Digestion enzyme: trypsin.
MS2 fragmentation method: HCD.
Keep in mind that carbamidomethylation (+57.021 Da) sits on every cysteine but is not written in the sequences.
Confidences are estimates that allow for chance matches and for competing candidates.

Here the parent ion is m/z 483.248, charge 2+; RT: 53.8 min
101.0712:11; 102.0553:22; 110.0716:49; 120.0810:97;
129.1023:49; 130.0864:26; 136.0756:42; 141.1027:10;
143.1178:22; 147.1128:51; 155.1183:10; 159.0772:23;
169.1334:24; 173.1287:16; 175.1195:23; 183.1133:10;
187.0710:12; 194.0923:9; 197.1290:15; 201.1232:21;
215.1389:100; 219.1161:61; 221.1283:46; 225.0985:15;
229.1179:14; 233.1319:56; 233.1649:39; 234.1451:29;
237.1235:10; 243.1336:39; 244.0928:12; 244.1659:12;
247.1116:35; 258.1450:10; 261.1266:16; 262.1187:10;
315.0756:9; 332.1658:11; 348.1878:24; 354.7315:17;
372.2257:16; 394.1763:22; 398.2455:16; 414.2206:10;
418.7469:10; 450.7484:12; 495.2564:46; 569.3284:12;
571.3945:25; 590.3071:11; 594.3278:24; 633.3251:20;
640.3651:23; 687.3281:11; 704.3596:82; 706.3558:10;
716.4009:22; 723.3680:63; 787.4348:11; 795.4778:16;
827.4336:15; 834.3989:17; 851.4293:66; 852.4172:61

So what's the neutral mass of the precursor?
964.481 Da, i.e. (m/z − 1.00728) × 2.

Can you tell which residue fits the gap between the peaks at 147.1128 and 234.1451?
Peak-to-peak difference 87.0323; matches serine (S), residue mass 87.0320.

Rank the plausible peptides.
LEEVFNSK [0.99]

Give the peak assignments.
y1 +K = 147.1128 | y2 +S = 234.1451 | y3 +N = 348.1878 | y4 +F = 495.2564 | y5 +V = 594.3278 | y6 +E = 723.3680 | y7 +E = 852.4172 | b2 +LE = 243.1336 | y1-18 = 129.1023 | y1-17 = 130.0864 | y7-18 = 834.3989 | a2 = 215.1389 | imm. E = 102.0553 | imm. F = 120.0810

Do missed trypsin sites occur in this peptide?
It has none.

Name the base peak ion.
The peak at m/z 215.1389 is assigned to a2, which represents the first 2 residues (LE), charge 1+, minus CO.

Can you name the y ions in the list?
y1, y2, y3, y4, y5, y6 and y7.